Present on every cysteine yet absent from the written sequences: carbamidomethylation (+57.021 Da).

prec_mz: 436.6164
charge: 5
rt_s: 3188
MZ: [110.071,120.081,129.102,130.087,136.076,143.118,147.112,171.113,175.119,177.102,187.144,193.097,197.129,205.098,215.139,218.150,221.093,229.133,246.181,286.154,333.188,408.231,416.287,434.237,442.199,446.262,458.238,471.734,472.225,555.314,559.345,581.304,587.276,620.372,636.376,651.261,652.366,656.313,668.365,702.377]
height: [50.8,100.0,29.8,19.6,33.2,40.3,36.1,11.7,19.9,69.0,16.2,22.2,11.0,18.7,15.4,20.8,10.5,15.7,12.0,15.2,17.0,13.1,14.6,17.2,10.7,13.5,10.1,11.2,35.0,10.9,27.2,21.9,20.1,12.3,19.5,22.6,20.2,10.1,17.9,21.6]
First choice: ITSEELHYFVQNHFTSAR
Estimated confidence: strong, 90%
PTMs: none; Calculated mass: 2178.0494 Da; Error: -1.7 ppm; Protein: Cytochrome b-c1 complex subunit 2, mitochondrial (Uqcrc2, Q9DB77)
Interpreted peaks:
F immonium 120.081
H immonium 110.071
y8-NH3++ 472.225
Y immonium 136.076
y5 581.304
y1 175.119
y4 434.237
y3 333.188
a2 187.144
y2-NH3 229.133
b2 215.139
y8-H2O++ 471.734
b2-H2O 197.129

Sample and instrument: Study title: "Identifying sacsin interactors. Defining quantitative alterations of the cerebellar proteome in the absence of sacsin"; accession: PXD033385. Species in the dataset: Homo sapiens and Mus musculus. Recorded for this sample: strain: C57BL/6; material: cerebellum; genotype: wild type; extract: whole tissue lysate (8 M urea); method: Orbitrap Exploris 480. Digest: trypsin. MS/MS fragmentation: HCD.